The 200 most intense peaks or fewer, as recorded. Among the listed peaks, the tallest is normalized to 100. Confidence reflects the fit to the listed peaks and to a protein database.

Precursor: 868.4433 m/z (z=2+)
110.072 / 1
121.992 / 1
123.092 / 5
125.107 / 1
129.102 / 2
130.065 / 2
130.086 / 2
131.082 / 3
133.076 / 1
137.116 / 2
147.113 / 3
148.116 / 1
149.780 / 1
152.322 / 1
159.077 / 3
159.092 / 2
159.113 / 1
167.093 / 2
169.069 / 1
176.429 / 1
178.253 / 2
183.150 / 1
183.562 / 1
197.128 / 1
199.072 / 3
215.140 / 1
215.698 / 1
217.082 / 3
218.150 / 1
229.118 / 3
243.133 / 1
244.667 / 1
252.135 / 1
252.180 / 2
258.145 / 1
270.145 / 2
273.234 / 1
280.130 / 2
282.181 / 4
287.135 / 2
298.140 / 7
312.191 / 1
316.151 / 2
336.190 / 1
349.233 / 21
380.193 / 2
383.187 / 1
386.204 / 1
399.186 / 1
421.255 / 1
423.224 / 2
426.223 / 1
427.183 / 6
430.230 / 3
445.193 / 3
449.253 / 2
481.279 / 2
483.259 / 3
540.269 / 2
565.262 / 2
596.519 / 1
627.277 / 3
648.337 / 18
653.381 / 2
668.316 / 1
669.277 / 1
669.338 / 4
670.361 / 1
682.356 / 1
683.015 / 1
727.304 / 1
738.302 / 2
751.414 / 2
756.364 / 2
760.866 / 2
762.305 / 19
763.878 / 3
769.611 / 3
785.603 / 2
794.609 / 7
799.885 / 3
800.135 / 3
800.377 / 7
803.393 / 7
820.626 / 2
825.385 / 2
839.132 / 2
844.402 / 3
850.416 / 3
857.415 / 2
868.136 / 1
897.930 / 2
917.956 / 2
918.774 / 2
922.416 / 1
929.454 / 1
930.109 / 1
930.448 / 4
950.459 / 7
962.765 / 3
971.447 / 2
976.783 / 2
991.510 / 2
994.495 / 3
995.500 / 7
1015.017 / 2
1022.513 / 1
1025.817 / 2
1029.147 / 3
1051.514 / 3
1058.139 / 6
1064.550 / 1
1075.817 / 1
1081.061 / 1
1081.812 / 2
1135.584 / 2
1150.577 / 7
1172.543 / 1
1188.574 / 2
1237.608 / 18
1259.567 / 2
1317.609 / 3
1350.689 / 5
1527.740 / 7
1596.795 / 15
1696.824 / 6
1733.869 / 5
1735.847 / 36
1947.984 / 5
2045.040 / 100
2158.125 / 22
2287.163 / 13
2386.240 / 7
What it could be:
1) LGNTISSLFGGGTTPDAK, probable, 85%
Modified residues: none
Formula: C75H122N20O27
Theoretical neutral mass: 1734.8788 Da
Mass error: -3.9 ppm
Backbone bonds with an ion: 8 of 17
Protein: Hypoxia up-regulated protein 1 (HYOU1, Q9Y4L1)
Precursor neutral mass: 1734.872 Da
Order not shown by the fragments: L1-T4, S7-L8, G10-T14, P15-D16
Explained peaks: y1 +K (147.113) | y2 +A (218.150) | y4 +PD (430.230) | y9 (803.393) | y10 +F (950.459) | y12 +SL (1150.577) | y13 +S (1237.608) | y14 +I (1350.689) | b4 (386.204) | y1-18 (129.102) | y1-17 (130.086) | y3-17 (316.151) | b5-18 (481.279)

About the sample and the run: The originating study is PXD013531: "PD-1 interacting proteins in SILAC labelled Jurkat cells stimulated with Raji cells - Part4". Organism: Homo sapiens. Jurkat-PD-1-OST cells mixed with SILAC heavy (Lys8/Arg10) Raji cells plus SEE, lysed in n-dodecyl-β-maltoside, Strep-Tactin affinity purification, trypsin digestion; Orbitrap Fusion Lumos HCD data-dependent acquisition. Experimental condition: strain: Jurkat T cells with heavy-labelled Raji B cells; material: PD-1-OST affinity-purified complexes from cell lysate; extract: Strep-Tactin affinity purification. The enzyme used for digestion was trypsin. The instrument was Orbitrap Fusion Lumos. Where isotope peaks gave a fragment's charge, it was converted to its singly charged m/z.